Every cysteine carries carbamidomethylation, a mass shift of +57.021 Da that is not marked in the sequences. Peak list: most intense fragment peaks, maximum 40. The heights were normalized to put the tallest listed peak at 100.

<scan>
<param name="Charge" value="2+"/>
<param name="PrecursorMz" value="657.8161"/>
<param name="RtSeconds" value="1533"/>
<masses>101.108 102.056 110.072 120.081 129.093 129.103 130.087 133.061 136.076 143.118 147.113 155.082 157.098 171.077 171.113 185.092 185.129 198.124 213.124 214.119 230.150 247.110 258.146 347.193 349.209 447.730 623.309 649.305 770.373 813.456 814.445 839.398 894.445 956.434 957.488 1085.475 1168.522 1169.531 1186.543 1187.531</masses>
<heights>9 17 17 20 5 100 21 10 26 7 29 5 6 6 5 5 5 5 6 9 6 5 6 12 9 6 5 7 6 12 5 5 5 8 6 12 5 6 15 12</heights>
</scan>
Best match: KTEGEFFEAEK
Certainty: almost certain
Elemental formula: C59H87N13O21 | Theoretical neutral mass: 1313.6139 Da | Precursor mass error: +2.8 ppm | Intensity explained: 63% | Bonds covered: 8 of 10 | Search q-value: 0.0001 | Residues whose order the peaks leave open: G4-E5, A9-E10
Assignments:
| m/z | ion |
|---|---|
| 147.11 | y1 +K |
| 347.19 | y3 +AE |
| 623.31 | y5 +FE |
| 770.37 | y6 +F |
| 956.43 | y8 +GE |
| 1085.48 | y9 +E |
| 1186.54 | y10 +T |
| 230.15 | b2 +KT |
| 839.40 | b7 |
| 1168.52 | b10 +EAE |
| 129.10 | y1-H2O |
| 130.09 | y1-NH3 |
| 258.15 | y2-H2O |
| 213.12 | b2-NH3 |
| 101.11 | a1 |
| 649.31 | precursor-NH3²⁺ |
| 102.06 | imm(E) |
| 120.08 | imm(F) |
| 1169.53 | b10+i |

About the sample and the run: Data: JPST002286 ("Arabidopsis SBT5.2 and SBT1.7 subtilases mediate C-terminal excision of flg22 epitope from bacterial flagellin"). Recorded for this sample: organism: Arabidopsis thaliana; strain: Columbia; material: submerged culture medium; genotype: wild type; medium: B5 liquid medium with 1% sucrose; extract: Lys-C/trypsin digest. Digestion protease: trypsin. Fragment spectra were generated by HCD and measured on Q Exactive.